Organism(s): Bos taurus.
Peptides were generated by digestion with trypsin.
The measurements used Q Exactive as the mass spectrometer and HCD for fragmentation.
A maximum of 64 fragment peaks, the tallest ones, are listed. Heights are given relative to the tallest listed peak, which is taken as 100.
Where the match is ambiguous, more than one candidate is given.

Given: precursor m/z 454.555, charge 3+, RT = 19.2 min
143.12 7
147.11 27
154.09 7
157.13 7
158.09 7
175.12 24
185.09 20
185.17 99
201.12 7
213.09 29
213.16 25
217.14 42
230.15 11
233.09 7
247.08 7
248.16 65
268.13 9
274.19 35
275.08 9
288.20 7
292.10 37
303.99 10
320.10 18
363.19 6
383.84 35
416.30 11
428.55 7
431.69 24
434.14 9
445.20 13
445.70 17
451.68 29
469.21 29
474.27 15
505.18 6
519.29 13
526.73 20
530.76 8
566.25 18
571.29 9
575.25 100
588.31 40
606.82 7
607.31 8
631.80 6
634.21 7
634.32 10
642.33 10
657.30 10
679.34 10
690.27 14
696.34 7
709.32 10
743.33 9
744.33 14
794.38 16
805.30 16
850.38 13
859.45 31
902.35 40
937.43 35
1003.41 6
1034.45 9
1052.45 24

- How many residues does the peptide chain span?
  Residues: 12.

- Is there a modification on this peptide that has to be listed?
  No, nothing to report.

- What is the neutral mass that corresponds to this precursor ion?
  1360.643 Da, obtained as 3 × (m/z − 1.00728).

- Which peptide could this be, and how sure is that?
  VLPDSSEDRDTK, probability 0.99

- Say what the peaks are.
  147.11 y1
185.09 PD-CO internal
185.17 a2
213.09 PD internal
213.16 b2
230.15 y2-H2O
248.16 y2
363.19 y3
383.84 y10^3+
469.21 y8^2+
519.29 y4
526.73 y9^2+
566.25 y10-H2O^2+
575.25 y10^2+
631.80 y11^2+
634.32 y5
850.38 y7
937.43 y8
1052.45 y9